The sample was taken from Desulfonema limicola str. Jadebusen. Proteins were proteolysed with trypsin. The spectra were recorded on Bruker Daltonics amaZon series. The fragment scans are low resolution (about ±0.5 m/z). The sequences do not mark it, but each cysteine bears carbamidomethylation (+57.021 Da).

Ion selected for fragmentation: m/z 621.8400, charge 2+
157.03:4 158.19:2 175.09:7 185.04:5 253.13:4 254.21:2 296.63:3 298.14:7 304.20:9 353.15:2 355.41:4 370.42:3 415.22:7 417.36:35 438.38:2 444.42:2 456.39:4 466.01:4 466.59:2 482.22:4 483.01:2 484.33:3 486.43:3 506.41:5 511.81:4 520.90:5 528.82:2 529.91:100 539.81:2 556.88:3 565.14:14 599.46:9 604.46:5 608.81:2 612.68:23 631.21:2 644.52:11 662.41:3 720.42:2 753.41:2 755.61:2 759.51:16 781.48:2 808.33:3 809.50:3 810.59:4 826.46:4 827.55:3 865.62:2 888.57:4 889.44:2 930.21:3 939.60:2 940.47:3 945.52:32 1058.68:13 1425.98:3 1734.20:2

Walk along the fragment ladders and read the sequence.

Taking the precursor at m/z 621.8400 with its charge of 2+, we get a neutral mass of 1241.665 Da.

The y ladder begins at 19.018 (water plus a proton) and is read from the C-terminus:
y1 175.09: +156.07 = R
y2 304.20: +129.11 = E
y3 417.36: +113.16 = L/I
y5 644.52: +227.16 = a gap, perhaps A + R, or K/Q + V, or L/I + N
y6 759.51: +114.99 = D
y7 888.57: +129.06 = E
y8 945.52: +56.95 = G
y9 1058.68: +113.16 = L/I
Final y -> MH+: 183.99 = a gap, perhaps A + L/I, or P + S

Reading from the N-terminal end, the b series starts at a proton (1.007):
b2 185.04: +184.03 = a gap, perhaps A + L/I, or P + S
b3 298.14: +113.10 = L/I
b4 355.41: +57.27 = G
b5 484.33: +128.92 = E
b6 599.46: +115.13 = D
b8 826.46: +227.00 = a gap, perhaps A + R, or K/Q + V, or L/I + N
b9 939.60: +113.14 = L/I
Difference between MH+ less water and the last b ion: 285.06 = a gap, perhaps E + R, or V + W

Reading, N- to C-terminus: <gap 184.03>LGED<gap 227.00>LER (unresolved stretches are given as masses). Read L as L or I.

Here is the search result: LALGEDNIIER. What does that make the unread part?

- LA: calculated 184.121, observed 184.03
- NI: calculated 227.127, observed 227.00
Total: 1241.662 Da calculated, 1241.665 Da from the precursor.

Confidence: very high, 99%
Matched peaks: y9++ = 529.91 | y3 = 417.36 | y8 = 945.52 | p-H2O++ = 612.68 | y6 = 759.51 | y10++ = 565.14 | y9 = 1058.68 | y5 = 644.52 | b6 = 599.46 | y2 = 304.20 | b3 = 298.14 | y1 = 175.09 | y9-H2O++ = 520.90 | b2 = 185.04 | y7 = 888.57 | a5 = 456.39 | b4 = 355.41 | b8 = 826.46 | b5 = 484.33 | y7 isotope = 889.44 | b9 = 939.60